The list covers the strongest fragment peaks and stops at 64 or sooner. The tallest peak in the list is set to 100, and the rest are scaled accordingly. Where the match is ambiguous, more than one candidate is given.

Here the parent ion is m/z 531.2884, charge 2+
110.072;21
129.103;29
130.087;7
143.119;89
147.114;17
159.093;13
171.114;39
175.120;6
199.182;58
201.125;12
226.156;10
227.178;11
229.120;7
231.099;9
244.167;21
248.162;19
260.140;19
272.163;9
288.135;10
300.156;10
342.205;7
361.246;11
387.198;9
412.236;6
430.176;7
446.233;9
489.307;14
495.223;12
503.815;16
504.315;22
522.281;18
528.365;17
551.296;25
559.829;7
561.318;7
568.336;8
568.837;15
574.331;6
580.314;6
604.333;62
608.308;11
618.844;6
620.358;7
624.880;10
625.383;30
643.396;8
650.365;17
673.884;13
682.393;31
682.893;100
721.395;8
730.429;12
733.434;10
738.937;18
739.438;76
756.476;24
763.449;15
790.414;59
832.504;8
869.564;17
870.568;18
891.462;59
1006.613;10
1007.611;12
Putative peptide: GLTWDQLTK, secure
Chemical formula: C48H76N12O15 | Error: +6.5 ppm | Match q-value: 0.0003 | From protein: Dimethyl sulfoxide reductase DmsA (DEACI_1722, A0A8S0WHC7) | Position in protein: 626-634 | Protein's organism: Acididesulfobacillus acetoxydans
Annotation:
110.072;21 (unknown)
129.103;29 (y1-H2O)
130.087;7 (y1-NH3)
143.119;89 (a2)
147.114;17 (y1)
159.093;13 (W immonium)
171.114;39 (b2)
175.120;6 (unknown)
199.182;58 (unknown)
201.125;12 (unknown)
226.156;10 (unknown)
227.178;11 (unknown)
229.120;7 (unknown)
231.099;9 (unknown)
244.167;21 (a3)
248.162;19 (y2)
260.140;19 (unknown)
272.163;9 (b3)
288.135;10 (unknown)
300.156;10 (unknown)
342.205;7 (unknown)
361.246;11 (y3)
387.198;9 (y6-NH3^2+)
412.236;6 (unknown)
430.176;7 (int(WDQ))
446.233;9 (y7^2+)
489.307;14 (y4)
495.223;12 (unknown)
503.815;16 (unknown)
504.315;22 (unknown)
522.281;18 (precursor-H2O^2+)
528.365;17 (unknown)
551.296;25 (unknown)
559.829;7 (unknown)
561.318;7 (unknown)
568.336;8 (unknown)
568.837;15 (unknown)
574.331;6 (unknown)
580.314;6 (unknown)
604.333;62 (y5)
608.308;11 (unknown)
618.844;6 (unknown)
620.358;7 (unknown)
624.880;10 (unknown)
625.383;30 (unknown)
643.396;8 (unknown)
650.365;17 (unknown)
673.884;13 (unknown)
682.393;31 (unknown)
682.893;100 (unknown)
721.395;8 (unknown)
730.429;12 (unknown)
733.434;10 (unknown)
738.937;18 (unknown)
739.438;76 (unknown)
756.476;24 (unknown)
763.449;15 (unknown)
790.414;59 (y6)
832.504;8 (unknown)
869.564;17 (unknown)
870.568;18 (unknown)
891.462;59 (y7)
1006.613;10 (unknown)
1007.611;12 (unknown)
Further peaks fit a co-eluting peptide: ILDIEHLLDRKPK, charge 3, m/z 530.65; its peaks: 227.18 b2, 342.21 b3, 528.37 y4, 643.40 y5, 721.40 b6, 756.48 y6, 869.56 y7

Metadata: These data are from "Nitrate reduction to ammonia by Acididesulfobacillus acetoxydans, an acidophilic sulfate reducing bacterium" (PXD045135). Organism of origin: Acididesulfobacillus acetoxydans. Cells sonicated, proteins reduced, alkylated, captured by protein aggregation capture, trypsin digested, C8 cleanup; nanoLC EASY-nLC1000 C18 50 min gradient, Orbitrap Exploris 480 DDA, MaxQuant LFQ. The protein sample was treated with trypsin for digestion. The measurements used Orbitrap Exploris 480 as the mass spectrometer and HCD for fragmentation.